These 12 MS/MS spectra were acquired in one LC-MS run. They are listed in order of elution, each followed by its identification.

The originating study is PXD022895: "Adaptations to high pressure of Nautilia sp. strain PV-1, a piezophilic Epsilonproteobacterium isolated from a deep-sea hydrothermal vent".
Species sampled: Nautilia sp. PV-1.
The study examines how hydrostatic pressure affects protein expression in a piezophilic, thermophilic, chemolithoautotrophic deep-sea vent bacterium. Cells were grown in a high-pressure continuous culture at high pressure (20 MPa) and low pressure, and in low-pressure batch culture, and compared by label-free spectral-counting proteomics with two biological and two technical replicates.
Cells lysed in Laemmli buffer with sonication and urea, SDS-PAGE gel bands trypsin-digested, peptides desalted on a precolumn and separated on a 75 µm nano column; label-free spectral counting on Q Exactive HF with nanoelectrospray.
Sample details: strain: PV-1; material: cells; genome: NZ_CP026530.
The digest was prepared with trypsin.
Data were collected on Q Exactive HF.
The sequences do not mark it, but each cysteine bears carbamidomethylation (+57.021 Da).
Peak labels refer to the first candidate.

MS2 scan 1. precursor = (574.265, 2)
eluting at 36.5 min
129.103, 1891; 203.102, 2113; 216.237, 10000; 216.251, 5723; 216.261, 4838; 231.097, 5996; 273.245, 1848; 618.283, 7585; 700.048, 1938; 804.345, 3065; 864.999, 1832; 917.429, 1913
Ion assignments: 618.28 y6+; 804.35 y8+; 917.43 y9+; 231.10 b2+; 203.10 a2+
Best candidate: TELGEPDSSGR
Probability: 90%
Modified residues: none
Chemical formula: C45H74N14O21
Calculated mass: 1146.5153 Da
Explained intensity: 42%
Observed mass: 1146.515 Da

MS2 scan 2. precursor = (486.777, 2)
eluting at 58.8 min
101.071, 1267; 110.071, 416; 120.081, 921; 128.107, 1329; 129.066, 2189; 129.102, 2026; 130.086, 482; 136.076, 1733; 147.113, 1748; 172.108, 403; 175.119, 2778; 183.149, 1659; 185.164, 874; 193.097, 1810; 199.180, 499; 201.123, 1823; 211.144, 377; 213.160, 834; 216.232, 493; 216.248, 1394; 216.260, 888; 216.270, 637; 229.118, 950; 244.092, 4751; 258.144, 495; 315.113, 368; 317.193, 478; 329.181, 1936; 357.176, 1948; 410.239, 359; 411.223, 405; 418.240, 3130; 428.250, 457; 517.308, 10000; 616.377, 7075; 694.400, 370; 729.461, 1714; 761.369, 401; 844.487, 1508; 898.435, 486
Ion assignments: 175.12 y1+; 317.19 y3+; 418.24 y4+; 517.31 y5+; 616.38 y6+; 729.46 y7+; 844.49 y8+; 129.07 b2+; 244.09 b3+; 357.18 b4+; 101.07 a2+; 329.18 a4+; 185.16 internal LV-CO; 201.12 internal VT; 213.16 internal LV; 229.12 internal DL
Best candidate: GADLVVTAAR
Probability: 99%
Modified residues: none
Chemical formula: C41H73N13O14
Calculated mass: 971.5400 Da
Explained intensity: 68%
Observed mass: 971.539 Da

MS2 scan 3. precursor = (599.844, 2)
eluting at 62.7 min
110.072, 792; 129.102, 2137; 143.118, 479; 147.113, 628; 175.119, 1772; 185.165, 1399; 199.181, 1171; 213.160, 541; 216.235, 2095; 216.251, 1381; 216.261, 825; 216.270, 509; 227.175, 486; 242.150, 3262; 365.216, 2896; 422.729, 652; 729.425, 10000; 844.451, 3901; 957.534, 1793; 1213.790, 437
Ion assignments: 175.12 y1+; 729.43 y6+; 365.22 y6++; 844.45 y7+; 422.73 y7++; 957.53 y8+; 242.15 b3+; 199.18 internal II-CO; 227.18 internal II
Best candidate: AGIIDPTKVER
Probability: 90%
Modified residues: none
Chemical formula: C52H91N15O17
Calculated mass: 1197.6717 Da
Explained intensity: 70%
Observed mass: 1197.673 Da

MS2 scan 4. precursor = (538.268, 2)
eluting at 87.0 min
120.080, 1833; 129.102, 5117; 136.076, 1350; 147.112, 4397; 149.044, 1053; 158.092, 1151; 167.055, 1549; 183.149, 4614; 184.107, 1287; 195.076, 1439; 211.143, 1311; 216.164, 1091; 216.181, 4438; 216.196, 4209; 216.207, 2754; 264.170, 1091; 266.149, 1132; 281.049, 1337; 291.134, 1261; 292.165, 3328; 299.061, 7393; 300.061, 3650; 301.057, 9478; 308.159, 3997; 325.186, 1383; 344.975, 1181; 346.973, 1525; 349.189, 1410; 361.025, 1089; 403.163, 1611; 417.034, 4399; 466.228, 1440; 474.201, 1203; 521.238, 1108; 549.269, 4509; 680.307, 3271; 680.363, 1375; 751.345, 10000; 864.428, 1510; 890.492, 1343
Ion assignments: 147.11 y1+; 349.19 y3+; 549.27 y5+; 680.31 y6+; 751.35 y7+; 864.43 y8+; 325.19 b3+; 129.10 y1-H2O+; 195.08 b2-NH3+; 308.16 b3-NH3+; 184.11 a2+; 403.16 internal AMAE
Best candidate: NPIAMAEAMK
Probability: 99%
Modified residues: none
Chemical formula: C45H78N12O14S2
Calculated mass: 1074.5202 Da
Explained intensity: 37%
Observed mass: 1074.521 Da

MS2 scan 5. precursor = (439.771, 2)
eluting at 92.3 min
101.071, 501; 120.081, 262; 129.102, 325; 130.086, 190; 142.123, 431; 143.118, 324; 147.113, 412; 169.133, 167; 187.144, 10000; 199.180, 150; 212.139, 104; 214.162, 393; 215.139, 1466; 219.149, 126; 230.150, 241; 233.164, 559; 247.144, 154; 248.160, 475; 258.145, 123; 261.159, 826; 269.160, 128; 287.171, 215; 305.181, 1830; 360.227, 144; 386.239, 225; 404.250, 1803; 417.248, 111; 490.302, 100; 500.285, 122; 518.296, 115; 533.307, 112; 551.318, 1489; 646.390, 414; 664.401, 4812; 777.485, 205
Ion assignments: 147.11 y1+; 248.16 y2+; 305.18 y3+; 404.25 y4+; 551.32 y5+; 664.40 y6+; 777.49 y7+; 215.14 b2+; 129.10 y1-H2O+; 130.09 y1-NH3+; 230.15 y2-H2O+; 287.17 y3-H2O+; 386.24 y4-H2O+; 533.31 y5-H2O+; 646.39 y6-H2O+; 187.14 a2+; 219.15 internal FV-CO; 233.16 internal LF-CO; 247.14 internal FV; 258.15 internal VGT; 261.16 internal LF; 360.23 internal LFV; 417.25 internal LFVG; 120.08 Imm-F
Best candidate: TILFVGTK
Probability: 99%
Modified residues: none
Chemical formula: C42H71N9O11
Calculated mass: 877.5273 Da
Explained intensity: 91%
Observed mass: 877.527 Da

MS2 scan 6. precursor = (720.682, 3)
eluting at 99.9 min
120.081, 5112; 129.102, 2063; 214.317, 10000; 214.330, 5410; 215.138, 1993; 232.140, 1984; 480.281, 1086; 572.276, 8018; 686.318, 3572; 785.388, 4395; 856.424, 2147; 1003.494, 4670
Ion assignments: 232.14 y2+; 572.28 y5+; 686.32 y6+; 785.39 y7+; 856.42 y8+; 1003.49 y9+; 215.14 a2+; 120.08 Imm-F
Best candidate: EIGVDTGGSNVQFAVNPENGR
Probability: 90%
Modified residues: none
Chemical formula: C90H142N28O34
Calculated mass: 2159.0243 Da
Explained intensity: 63%
Observed mass: 2159.024 Da

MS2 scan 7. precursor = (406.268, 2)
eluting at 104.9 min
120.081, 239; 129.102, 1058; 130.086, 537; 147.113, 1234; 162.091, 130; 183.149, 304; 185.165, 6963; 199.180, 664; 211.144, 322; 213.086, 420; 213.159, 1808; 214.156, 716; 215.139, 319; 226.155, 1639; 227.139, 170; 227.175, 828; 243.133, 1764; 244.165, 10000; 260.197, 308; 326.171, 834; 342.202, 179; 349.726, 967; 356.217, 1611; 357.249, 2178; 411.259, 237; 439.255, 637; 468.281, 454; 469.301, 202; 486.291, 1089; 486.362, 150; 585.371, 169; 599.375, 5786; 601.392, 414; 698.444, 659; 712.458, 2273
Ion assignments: 147.11 y1+; 260.20 y2+; 486.36 y4+; 601.39 y5+; 698.44 y6+; 349.73 y6++; 211.14 b2+; 326.17 b3+; 439.26 b4+; 129.10 y1-H2O+; 130.09 y1-NH3+; 183.15 a2+; 411.26 a4+
Best candidate: LPDIIIK
Probability: 90%
Modified residues: none
Chemical formula: C39H70N8O10
Calculated mass: 810.5215 Da
Explained intensity: 16%
Observed mass: 810.521 Da
Further peaks fit a co-eluting peptide: VLLELPK, 2+, precursor 406.27. Ions: 213.16 b2+; 244.17 y2+; 357.25 y3+; 486.29 y4+; 599.38 y5+; 712.46 y6+

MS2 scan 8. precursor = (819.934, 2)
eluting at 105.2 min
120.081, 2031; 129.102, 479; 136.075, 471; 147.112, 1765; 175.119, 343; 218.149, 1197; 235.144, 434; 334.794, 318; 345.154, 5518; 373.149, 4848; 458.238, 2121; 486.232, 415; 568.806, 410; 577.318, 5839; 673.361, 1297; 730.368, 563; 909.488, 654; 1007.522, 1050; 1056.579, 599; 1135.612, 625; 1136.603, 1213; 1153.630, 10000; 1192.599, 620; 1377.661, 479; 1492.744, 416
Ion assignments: 147.11 y1+; 218.15 y2+; 730.37 y7+; 1056.58 y10+; 1153.63 y11+; 577.32 y11++; 373.15 b4+; 486.23 b5+; 909.49 b9+; 1192.60 b12+; 1492.74 b15+; 129.10 y1-H2O+; 1135.61 y11-H2O+; 1136.60 y11-NH3+; 568.81 y11-NH3++; 345.15 a4+; 458.24 a5+; 120.08 Imm-F
Best candidate: [Gln->pyro-Glu]-QGGFIPGIRPGEQTAK
Probability: 90%
Modified residues: cyclisation to pyroglutamate on the N-terminus
Chemical formula: C73H115N21O22
Calculated mass: 1637.8526 Da
Explained intensity: 90%
Observed mass: 1637.853 Da

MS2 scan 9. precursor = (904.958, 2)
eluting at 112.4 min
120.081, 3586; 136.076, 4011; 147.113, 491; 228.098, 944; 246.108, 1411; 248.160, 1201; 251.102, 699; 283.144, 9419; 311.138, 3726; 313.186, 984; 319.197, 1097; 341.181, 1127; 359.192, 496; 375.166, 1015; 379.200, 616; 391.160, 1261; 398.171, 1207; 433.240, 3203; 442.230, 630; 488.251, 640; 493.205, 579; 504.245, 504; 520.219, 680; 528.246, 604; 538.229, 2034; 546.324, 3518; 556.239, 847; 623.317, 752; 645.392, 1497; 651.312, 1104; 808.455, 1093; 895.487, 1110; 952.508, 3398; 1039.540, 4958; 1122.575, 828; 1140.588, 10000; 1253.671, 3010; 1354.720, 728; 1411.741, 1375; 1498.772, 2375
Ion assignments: 147.11 y1+; 248.16 y2+; 319.20 y3+; 433.24 y4+; 546.32 y5+; 645.39 y6+; 808.46 y7+; 895.49 y8+; 952.51 y9+; 1039.54 y10+; 1140.59 y11+; 1253.67 y12+; 1354.72 y13+; 1411.74 y14+; 1498.77 y15+; 311.14 b2+; 398.17 b3+; 556.24 b5+; 1122.58 y11-H2O+; 538.23 b5-H2O+; 651.31 b6-H2O+; 283.14 a2+; 528.25 a5+; 228.10 internal SGT-H2O; 246.11 internal SGT; 251.10 internal YS; 359.19 internal SGTI; 120.08 Imm-F; 136.08 Imm-Y
Best candidate: FYSGTITSGSYVLNATK
Probability: 99%
Modified residues: none
Chemical formula: C82H125N19O27
Calculated mass: 1807.8992 Da
Explained intensity: 89%
Observed mass: 1807.901 Da

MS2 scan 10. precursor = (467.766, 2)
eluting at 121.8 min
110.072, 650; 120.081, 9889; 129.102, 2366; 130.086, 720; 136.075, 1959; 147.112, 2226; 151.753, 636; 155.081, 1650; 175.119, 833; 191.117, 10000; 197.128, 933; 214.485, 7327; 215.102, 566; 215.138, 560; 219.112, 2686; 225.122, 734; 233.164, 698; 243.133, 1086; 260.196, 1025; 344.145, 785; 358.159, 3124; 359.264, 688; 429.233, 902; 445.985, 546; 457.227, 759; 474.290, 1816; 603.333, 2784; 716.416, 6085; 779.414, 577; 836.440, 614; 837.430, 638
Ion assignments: 147.11 y1+; 260.20 y2+; 359.26 y3+; 474.29 y4+; 603.33 y5+; 716.42 y6+; 219.11 b2+; 129.10 y1-H2O+; 130.09 y1-NH3+; 191.12 a2+; 215.10 internal DV; 215.14 internal LE-CO; 225.12 internal LE-H2O; 243.13 internal LE; 344.15 internal EDV; 358.16 internal LED; 457.23 internal LEDV; 120.08 Imm-F
Best candidate: AFLEDVLK
Probability: 99%
Modified residues: none
Chemical formula: C44H71N9O13
Calculated mass: 933.5171 Da
Explained intensity: 73%
Observed mass: 933.517 Da

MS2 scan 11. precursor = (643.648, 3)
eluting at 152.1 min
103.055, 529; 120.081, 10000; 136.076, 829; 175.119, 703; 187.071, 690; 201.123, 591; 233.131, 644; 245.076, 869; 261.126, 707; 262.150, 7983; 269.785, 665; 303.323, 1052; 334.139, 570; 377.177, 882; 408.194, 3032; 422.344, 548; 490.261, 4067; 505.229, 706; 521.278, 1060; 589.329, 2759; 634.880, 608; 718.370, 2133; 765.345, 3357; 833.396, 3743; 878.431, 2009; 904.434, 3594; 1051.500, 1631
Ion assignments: 175.12 y1+; 262.15 y2+; 377.18 y3+; 490.26 y4+; 589.33 y5+; 718.37 y6+; 833.40 y7+; 904.43 y8+; 1051.50 y9+; 261.13 b2+; 408.19 b3+; 521.28 b4+; 765.35 b6+; 878.43 b7+; 233.13 a2+; 187.07 internal AD; 245.08 internal ED; 334.14 internal FAD; 505.23 internal FIED; 120.08 Imm-F
Best candidate: M[Oxidation]IFIEDIFADEVLDSR
Probability: 99%
Modified residues: oxidation on M1
Chemical formula: C86H133N19O29S
Calculated mass: 1927.9237 Da
Explained intensity: 91%
Observed mass: 1927.922 Da

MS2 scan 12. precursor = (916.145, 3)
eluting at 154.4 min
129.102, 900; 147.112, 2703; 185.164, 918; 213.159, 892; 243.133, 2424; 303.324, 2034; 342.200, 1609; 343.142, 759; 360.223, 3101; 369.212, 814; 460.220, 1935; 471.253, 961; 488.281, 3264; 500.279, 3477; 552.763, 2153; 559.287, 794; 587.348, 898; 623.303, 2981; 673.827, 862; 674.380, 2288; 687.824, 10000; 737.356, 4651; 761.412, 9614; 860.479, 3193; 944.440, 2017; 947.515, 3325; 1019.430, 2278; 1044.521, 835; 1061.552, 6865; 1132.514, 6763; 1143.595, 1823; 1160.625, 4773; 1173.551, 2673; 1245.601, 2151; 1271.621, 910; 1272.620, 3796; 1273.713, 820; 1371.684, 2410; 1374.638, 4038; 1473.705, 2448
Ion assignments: 147.11 y1+; 360.22 y3+; 488.28 y4+; 587.35 y5+; 674.38 y6+; 761.41 y7+; 860.48 y8+; 947.52 y9+; 1061.55 y10+; 1160.63 y11+; 1273.71 y12+; 1019.43 b9+; 1132.51 b10+; 1245.60 b11+; 623.30 b11++; 1374.64 b12+; 687.82 b12++; 1473.71 b13+; 737.36 b13++; 129.10 y1-H2O+; 471.25 y4-NH3+; 1044.52 y10-NH3+; 1143.60 y11-NH3+; 185.16 internal VL-CO; 213.16 internal VL; 243.13 internal LE; 342.20 internal LEV
Best candidate: KALEEM[Oxidation]DEGILEVLVNSVSSVQNVK
Probability: 99%
Modified residues: oxidation on M6
Chemical formula: C117H200N30O43S
Calculated mass: 2745.4106 Da
Explained intensity: 78%
Observed mass: 2745.413 Da
Further peaks fit a co-eluting peptide: VTCVVVDISQNDPEVR, 2+, precursor 915.46. Ions: 460.22 b4+; 500.28 y4+; 559.29 b5+; 944.44 y8+; 1271.62 y11+